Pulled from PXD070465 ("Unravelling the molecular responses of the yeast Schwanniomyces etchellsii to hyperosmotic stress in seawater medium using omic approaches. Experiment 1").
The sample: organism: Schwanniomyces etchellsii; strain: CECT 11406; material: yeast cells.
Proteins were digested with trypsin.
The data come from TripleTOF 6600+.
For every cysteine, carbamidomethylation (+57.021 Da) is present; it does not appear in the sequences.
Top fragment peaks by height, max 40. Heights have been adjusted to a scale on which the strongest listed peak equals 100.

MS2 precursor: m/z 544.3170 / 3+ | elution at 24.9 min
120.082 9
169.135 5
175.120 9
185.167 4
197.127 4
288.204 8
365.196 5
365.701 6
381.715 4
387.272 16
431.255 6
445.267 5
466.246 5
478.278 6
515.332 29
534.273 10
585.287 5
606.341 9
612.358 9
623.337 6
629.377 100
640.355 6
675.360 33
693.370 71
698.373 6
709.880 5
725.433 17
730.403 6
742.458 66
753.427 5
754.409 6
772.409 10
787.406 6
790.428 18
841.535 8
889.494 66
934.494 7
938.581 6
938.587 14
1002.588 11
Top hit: NLHLGASPVLNQVLR
ID confidence: 0.99
Modified residues: none; Formula: C72H123N23O20; Precursor error: -1.4 ppm; Precursor neutral mass: 1629.929 Da; Stretches of unproven order: N1-H3, G5-A6
Assigned peaks:
120.082 9 unassigned
169.135 5 unassigned
175.120 9 y1
185.167 4 unassigned
197.127 4 unassigned
288.204 8 y2
365.196 5 b3
365.701 6 unassigned
381.715 4 unassigned
387.272 16 y3
431.255 6 unassigned
445.267 5 unassigned
466.246 5 unassigned
478.278 6 b4
515.332 29 y4
534.273 10 unassigned
585.287 5 unassigned
606.341 9 b6
612.358 9 y5-NH3
623.337 6 unassigned
629.377 100 y5
640.355 6 unassigned
675.360 33 b7-H2O
693.370 71 b7
698.373 6 unassigned
709.880 5 unassigned
725.433 17 y6-NH3
730.403 6 unassigned
742.458 66 y6
753.427 5 unassigned
754.409 6 unassigned
772.409 10 b8-H2O
787.406 6 unassigned
790.428 18 b8
841.535 8 y7
889.494 66 b9
934.494 7 unassigned
938.581 6 y8
938.587 14 unassigned
1002.588 11 b10